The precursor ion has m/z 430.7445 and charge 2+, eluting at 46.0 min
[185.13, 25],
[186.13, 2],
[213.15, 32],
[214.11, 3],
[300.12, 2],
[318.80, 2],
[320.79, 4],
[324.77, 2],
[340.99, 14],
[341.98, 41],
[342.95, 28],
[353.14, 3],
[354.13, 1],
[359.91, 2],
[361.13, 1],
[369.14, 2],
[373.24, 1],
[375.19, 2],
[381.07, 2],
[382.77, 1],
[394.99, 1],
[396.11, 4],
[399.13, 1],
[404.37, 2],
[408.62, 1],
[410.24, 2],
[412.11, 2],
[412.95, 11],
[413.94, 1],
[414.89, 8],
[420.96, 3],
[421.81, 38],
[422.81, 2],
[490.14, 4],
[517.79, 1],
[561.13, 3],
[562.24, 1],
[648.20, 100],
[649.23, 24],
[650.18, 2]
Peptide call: VISADSLR
Certainty: confident
Mods: none
Error: -2.2 ppm
Share of listed intensity explained: 61%
Order taken from the database: D5-R8
Assignments:
[185.13, 25] [a2],
[186.13, 2] [unknown],
[213.15, 32] [b2],
[214.11, 3] [unknown],
[300.12, 2] [b3],
[318.80, 2] [unknown],
[320.79, 4] [unknown],
[324.77, 2] [unknown],
[340.99, 14] [unknown],
[341.98, 41] [unknown],
[342.95, 28] [unknown],
[353.14, 3] [b4-18],
[354.13, 1] [unknown],
[359.91, 2] [unknown],
[361.13, 1] [unknown],
[369.14, 2] [unknown],
[373.24, 1] [unknown],
[375.19, 2] [unknown],
[381.07, 2] [y7^2],
[382.77, 1] [unknown],
[394.99, 1] [unknown],
[396.11, 4] [unknown],
[399.13, 1] [unknown],
[404.37, 2] [unknown],
[408.62, 1] [unknown],
[410.24, 2] [unknown],
[412.11, 2] [unknown],
[412.95, 11] [unknown],
[413.94, 1] [unknown],
[414.89, 8] [unknown],
[420.96, 3] [unknown],
[421.81, 38] [prec-18^2],
[422.81, 2] [unknown],
[490.14, 4] [y4],
[517.79, 1] [unknown],
[561.13, 3] [y5],
[562.24, 1] [y5+i],
[648.20, 100] [y6],
[649.23, 24] [y6+i],
[650.18, 2] [unknown]

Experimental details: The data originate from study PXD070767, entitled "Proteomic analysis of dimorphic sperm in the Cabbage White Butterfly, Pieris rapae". Species sampled: Pieris rapae rapae. The digesting enzyme was trypsin. Note that the data were acquired on Orbitrap Fusion Lumos with CID fragmentation. Fragment tolerance: 0.5 m/z.